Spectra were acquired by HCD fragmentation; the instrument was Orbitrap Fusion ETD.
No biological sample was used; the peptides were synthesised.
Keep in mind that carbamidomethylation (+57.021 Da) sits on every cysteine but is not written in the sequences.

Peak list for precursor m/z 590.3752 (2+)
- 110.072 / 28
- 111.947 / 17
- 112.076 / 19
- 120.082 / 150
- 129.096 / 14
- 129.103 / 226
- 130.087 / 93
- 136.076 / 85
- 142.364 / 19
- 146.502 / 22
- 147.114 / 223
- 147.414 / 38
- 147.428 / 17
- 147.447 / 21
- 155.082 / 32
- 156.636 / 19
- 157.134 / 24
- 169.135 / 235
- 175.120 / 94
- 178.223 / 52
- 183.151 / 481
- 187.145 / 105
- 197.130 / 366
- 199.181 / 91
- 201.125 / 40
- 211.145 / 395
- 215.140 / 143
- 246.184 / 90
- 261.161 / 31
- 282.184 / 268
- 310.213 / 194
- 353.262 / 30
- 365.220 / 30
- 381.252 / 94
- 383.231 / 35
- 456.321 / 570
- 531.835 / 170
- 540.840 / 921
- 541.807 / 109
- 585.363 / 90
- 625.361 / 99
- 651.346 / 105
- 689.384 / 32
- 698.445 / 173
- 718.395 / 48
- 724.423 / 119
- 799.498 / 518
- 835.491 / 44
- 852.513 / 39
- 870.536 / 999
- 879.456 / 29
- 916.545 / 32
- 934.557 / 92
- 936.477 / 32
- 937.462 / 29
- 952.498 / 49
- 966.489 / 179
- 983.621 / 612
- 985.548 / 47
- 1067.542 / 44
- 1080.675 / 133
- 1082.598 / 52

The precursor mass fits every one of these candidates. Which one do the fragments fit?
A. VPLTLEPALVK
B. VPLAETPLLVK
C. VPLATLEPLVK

Candidate C. Compare the matched b and y ions: 9 for A, 11 for B and 14 for C.

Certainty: confident, 99%
Annotation: y8 (870.536), y10²⁺ (540.840), y9 (983.621), y4 (456.321), y7 (799.498), int PL-CO (183.151), int PL (211.145), b2 (197.130), int PLA (282.184), a2 (169.135), y1-H2O (129.103), y1 (147.114), b3 (310.213), y6 (698.445), y10-H2O²⁺ (531.835), int TL (215.140), y10 (1080.675), b7 (724.423), int TL-CO (187.145), int PLATLE (625.361), b4 (381.252), y1-NH3 (130.087), y2 (246.184), y5 (585.363), int PLAT (383.231), a4 (353.262)